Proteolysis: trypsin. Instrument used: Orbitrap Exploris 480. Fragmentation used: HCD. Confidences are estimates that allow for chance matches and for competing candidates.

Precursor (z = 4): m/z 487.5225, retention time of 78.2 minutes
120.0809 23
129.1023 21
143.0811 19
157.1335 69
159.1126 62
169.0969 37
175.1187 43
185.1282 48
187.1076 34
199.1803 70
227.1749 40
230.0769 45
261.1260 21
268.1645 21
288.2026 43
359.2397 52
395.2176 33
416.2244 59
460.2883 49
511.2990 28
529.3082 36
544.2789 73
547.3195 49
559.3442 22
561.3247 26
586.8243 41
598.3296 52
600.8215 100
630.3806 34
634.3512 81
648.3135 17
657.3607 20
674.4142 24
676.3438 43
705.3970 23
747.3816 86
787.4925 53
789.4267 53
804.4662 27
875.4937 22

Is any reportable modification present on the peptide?
No.

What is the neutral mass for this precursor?
It comes to 1946.061 Da, via (m/z − 1.00728) × 4.

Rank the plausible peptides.
AADKGYRPDLLISSTALR (99%)

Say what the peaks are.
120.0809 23 ?
129.1023 21 ?
143.0811 19 b2
157.1335 69 ?
159.1126 62 ?
169.0969 37 ?
175.1187 43 y1
185.1282 48 ?
187.1076 34 ?
199.1803 70 ?
227.1749 40 ?
230.0769 45 ?
261.1260 21 ?
268.1645 21 ?
288.2026 43 y2
359.2397 52 y3
395.2176 33 ?
416.2244 59 ?
460.2883 49 y4
511.2990 28 ?
529.3082 36 y5-H2O
544.2789 73 b10 2+
547.3195 49 y5
559.3442 22 ?
561.3247 26 ?
586.8243 41 ?
598.3296 52 ?
600.8215 100 b11 2+
630.3806 34 ?
634.3512 81 y6
648.3135 17 ?
657.3607 20 b12 2+
674.4142 24 ?
676.3438 43 ?
705.3970 23 ?
747.3816 86 ?
787.4925 53 ?
789.4267 53 ?
804.4662 27 ?
875.4937 22 ?

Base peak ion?
The annotation at m/z 600.8215 is b11 2+, which stands for the first 11 residues (AADKGYRPDLL), charge 2+.